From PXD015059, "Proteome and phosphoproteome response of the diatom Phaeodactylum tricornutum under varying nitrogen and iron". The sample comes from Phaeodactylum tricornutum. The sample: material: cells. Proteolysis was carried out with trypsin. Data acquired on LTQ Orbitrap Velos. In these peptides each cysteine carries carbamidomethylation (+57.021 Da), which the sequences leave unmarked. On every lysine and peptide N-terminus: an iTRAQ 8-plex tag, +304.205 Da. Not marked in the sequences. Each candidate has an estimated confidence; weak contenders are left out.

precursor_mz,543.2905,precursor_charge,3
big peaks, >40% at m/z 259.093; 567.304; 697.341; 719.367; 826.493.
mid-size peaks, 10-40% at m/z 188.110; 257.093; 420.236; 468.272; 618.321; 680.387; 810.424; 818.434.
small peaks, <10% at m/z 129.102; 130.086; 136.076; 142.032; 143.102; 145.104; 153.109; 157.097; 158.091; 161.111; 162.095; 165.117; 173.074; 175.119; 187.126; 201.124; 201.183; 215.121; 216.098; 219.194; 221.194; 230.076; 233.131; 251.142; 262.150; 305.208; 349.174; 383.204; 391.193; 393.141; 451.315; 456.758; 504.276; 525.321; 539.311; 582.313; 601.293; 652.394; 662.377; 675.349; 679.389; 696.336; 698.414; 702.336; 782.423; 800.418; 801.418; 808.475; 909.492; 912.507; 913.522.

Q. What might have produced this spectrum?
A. YNDLVTNLESR
ID confidence: 0.99
Also possible: none

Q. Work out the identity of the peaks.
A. 136.08 = imm(Y); 158.09 = y1-NH3; 175.12 = y1; 262.15 = y2; 391.19 = y3; 468.27 = b1; 504.28 = y4; 582.31 = b2; 601.29 = y5-NH3; 618.32 = y5; 697.34 = b3; 702.34 = y6-NH3; 719.37 = y6; 800.42 = y7-H2O; 801.42 = y7-NH3; 810.42 = b4; 818.43 = y7; 909.49 = b5; 913.52 = y8-H2O

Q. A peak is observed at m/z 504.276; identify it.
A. The signal at m/z 504.276 corresponds to y4, namely the last 4 residues (LESR), charge 1+.

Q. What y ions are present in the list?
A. y1, y2, y3, y4, y5, y6 and y7.

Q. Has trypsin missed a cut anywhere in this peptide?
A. Count: 0.

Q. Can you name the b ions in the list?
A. b1, b2, b3, b4 and b5.